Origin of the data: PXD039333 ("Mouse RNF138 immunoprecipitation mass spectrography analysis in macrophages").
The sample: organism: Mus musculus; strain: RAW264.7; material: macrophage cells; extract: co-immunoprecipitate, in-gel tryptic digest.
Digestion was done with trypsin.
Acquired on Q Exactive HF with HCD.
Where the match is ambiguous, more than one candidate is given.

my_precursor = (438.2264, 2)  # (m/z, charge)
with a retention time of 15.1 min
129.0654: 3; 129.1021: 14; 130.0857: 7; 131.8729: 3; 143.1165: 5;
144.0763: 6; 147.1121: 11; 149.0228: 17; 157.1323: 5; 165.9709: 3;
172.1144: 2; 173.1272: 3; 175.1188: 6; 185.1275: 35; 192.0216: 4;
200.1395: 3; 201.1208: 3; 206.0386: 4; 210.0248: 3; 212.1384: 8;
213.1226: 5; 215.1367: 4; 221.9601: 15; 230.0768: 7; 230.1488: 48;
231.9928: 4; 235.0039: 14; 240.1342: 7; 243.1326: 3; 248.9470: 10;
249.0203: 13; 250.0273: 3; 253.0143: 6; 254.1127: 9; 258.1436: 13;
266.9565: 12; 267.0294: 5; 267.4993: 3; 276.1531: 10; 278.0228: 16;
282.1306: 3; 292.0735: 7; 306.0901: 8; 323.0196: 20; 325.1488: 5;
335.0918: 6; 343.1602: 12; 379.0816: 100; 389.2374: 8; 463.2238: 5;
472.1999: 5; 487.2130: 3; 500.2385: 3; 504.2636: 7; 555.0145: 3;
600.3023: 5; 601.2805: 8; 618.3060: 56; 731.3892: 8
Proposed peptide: [+57.0215]-SLNDLEK
Est. probability: 80%
Measured neutral mass: 874.438 Da
Peak annotations:
y5: 618.3060
a2: 230.1488
y1-H2O: 129.1021
b2: 258.1436
internal LND: 343.1602
y1: 147.1121
y2: 276.1531
y5-NH3: 601.2805
y6: 731.3892
y3: 389.2374
y4: 504.2636
y1-NH3: 130.0857
b2-H2O: 240.1342
internal NDLE: 472.1999
b4: 487.2130